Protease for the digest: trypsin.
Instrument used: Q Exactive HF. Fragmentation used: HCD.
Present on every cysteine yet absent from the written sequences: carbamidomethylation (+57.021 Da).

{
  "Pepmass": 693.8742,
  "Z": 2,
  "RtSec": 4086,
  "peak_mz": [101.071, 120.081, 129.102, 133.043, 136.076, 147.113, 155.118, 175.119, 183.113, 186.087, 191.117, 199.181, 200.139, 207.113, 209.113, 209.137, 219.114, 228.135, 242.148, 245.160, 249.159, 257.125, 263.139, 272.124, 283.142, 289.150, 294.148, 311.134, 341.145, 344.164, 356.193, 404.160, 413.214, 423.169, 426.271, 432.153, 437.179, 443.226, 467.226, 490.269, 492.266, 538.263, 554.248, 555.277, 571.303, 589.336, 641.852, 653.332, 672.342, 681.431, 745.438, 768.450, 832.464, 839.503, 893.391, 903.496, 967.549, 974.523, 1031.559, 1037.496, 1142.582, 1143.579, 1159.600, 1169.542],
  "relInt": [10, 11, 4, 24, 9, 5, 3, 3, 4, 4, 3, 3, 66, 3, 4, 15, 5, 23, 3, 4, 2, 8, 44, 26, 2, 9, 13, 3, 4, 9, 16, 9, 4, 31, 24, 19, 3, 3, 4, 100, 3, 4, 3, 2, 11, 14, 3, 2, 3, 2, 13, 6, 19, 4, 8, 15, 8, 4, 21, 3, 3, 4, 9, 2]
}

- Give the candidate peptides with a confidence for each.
  1. NIQGAASGVVPVM(ox)K	99%

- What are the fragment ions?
  y1: 147.113
y2: 294.148
y4: 490.269
y5: 589.336
y7: 745.438
y8: 832.464
y9: 903.496
y10: 974.523
y11: 1031.559
y12: 1159.600
b2: 228.135
b3: 356.193
b4: 413.214
y1-H2O: 129.102
y4-CH4SO: 426.271
y7-CH4SO: 681.431
y9-CH4SO: 839.503
y12-NH3: 1142.582
y12-H2O++: 571.303
b5-NH3: 467.226
b6-NH3: 538.263
a2: 200.139
int QG: 186.087
int IQ: 242.148
int QGA: 257.125
int PVM(ox): 344.164
imm(Q): 101.071
y12-NH3 iso1: 1143.579

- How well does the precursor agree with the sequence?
  Theory gives m/z 693.8741; the error is then +0.1 ppm.

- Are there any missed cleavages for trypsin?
  The peptide contains none.

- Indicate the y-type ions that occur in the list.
  y1, y2, y4, y5, y7, y8, y9, y10, y11 and y12.